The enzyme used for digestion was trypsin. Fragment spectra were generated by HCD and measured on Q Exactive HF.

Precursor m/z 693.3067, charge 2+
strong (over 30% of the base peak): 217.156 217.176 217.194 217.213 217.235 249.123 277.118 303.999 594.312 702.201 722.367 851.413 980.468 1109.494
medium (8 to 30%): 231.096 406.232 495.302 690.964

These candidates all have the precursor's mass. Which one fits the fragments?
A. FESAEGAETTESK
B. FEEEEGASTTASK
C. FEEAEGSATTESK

B, namely FEEEEGASTTASK.

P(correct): 0.99
Peak assignments: {"a2": 249.123, "b2": 277.118, "y4": 406.232, "y6": 594.312, "y8": 722.367, "y9": 851.413, "y10": 980.468, "y11": 1109.494}